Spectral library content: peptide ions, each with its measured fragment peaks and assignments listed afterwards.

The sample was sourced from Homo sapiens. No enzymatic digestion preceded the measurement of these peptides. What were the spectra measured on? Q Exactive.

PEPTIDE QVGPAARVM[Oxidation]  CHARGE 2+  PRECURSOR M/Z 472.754
mz[127.09]=49 (int GP-CO)
mz[129.10]=28
mz[155.08]=47 (int GP)
mz[155.12]=28
mz[166.05]=45 (y1)
mz[182.13]=245
mz[183.11]=190
mz[200.14]=210 (a2)
mz[210.12]=86 (b2-H2O)
mz[211.11]=59 (b2-NH3)
mz[226.12]=23 (int GPA)
mz[228.13]=59 (b2)
mz[267.14]=42 (b3-H2O)
mz[285.16]=27 (b3)
mz[330.68]=203 (y6++)
mz[337.19]=27
mz[365.18]=33 (b4-NH3)
mz[421.22]=73 (y3)
mz[428.26]=39 (y4-CH4SO)
mz[454.74]=25
mz[492.26]=201 (y4)
mz[495.88]=48
mz[499.30]=35 (y5-CH4SO)
mz[524.33]=46
mz[552.32]=26
mz[563.30]=317 (y5)
mz[596.35]=106 (y6-CH4SO)
mz[631.32]=32
mz[636.35]=24
mz[653.37]=525 (y7-CH4SO)
mz[660.35]=265 (y6)
mz[663.36]=24
mz[699.37]=63
mz[700.35]=29 (y7-NH3)
mz[717.37]=999 (y7)
mz[719.37]=25
mz[752.44]=27 (y8-CH4SO)
mz[816.44]=52 (y8)
mz[862.49]=180
mz[926.49]=453
How sure: 0.99

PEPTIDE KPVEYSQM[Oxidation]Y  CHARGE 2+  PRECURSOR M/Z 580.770
mz[120.08]=147
mz[129.10]=193
mz[136.08]=503 (imm Y)
mz[165.05]=246
mz[182.08]=355 (y1)
mz[216.10]=111
mz[217.13]=113
mz[235.12]=119
mz[259.62]=126
mz[265.12]=193 (y2-CH4SO)
mz[289.16]=374
mz[329.12]=215 (y2)
mz[383.21]=124
mz[400.72]=125
mz[421.18]=202
mz[431.68]=120
mz[436.23]=217
mz[458.23]=134
mz[495.27]=999
mz[495.37]=210
mz[572.32]=170
mz[587.22]=110
mz[617.33]=257 (b5)
mz[665.27]=726
mz[686.34]=238 (b6-H2O)
mz[704.36]=181 (b6)
mz[721.39]=125
mz[734.29]=111
mz[751.32]=312
mz[814.41]=158 (b7-H2O)
mz[832.42]=579 (b7)
mz[833.41]=239
mz[862.35]=161
mz[880.36]=493
mz[915.44]=160
mz[979.44]=185 (b8)
mz[1012.44]=464
mz[1046.51]=178
mz[1096.53]=320
mz[1159.51]=707
How sure: 0.99

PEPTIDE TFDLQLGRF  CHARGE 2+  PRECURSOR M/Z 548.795
mz[120.08]=293 (imm F)
mz[129.10]=46
mz[132.10]=78
mz[133.09]=41
mz[136.08]=127
mz[221.13]=575 (a2)
mz[235.12]=62
mz[237.09]=72
mz[249.12]=88 (b2)
mz[251.07]=39
mz[279.17]=61
mz[283.09]=39
mz[364.15]=168 (b3)
mz[379.21]=99 (y3)
mz[382.16]=43
mz[481.24]=42
mz[492.29]=177 (y4)
mz[594.33]=48
mz[598.23]=121
mz[603.33]=38
mz[616.24]=134
mz[620.35]=230 (y5)
mz[669.30]=38
mz[687.30]=49
mz[697.29]=168
mz[701.38]=59
mz[715.31]=171
mz[716.30]=36
mz[719.37]=37
mz[733.44]=327 (y6)
mz[773.38]=46
mz[814.36]=95
mz[818.44]=76
mz[831.43]=42 (y7-NH3)
mz[848.46]=999 (y7)
mz[861.54]=76
mz[958.59]=132
mz[995.53]=56 (y8)
mz[1060.62]=78
mz[1077.64]=208
How sure: 0.99

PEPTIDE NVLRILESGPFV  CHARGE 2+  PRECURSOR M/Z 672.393
mz[120.08]=324 (imm F)
mz[136.06]=62
mz[136.08]=131
mz[152.06]=54
mz[165.06]=52
mz[166.09]=182
mz[182.08]=83
mz[186.12]=141 (a2)
mz[187.07]=122
mz[214.12]=60 (b2)
mz[217.13]=104 (int PF-CO)
mz[245.13]=61 (int PF)
mz[261.12]=77
mz[265.16]=88 (y2)
mz[298.14]=62
mz[315.13]=52
mz[362.21]=107 (y3)
mz[391.24]=97
mz[397.21]=60
mz[442.20]=56
mz[493.98]=63
mz[568.31]=51
mz[577.30]=65
mz[644.30]=58
mz[681.47]=62 (a6)
mz[705.36]=229
mz[709.47]=180 (b6)
mz[764.43]=390
mz[804.42]=53
mz[821.45]=345
mz[838.51]=314 (b7)
mz[866.46]=66
mz[868.42]=61
mz[925.54]=181 (b8)
mz[950.50]=305
mz[964.56]=89 (b9-H2O)
mz[982.57]=999 (b9)
mz[1078.55]=398
mz[1130.66]=123 (y10)
mz[1226.67]=85 (b11)
How sure: 0.99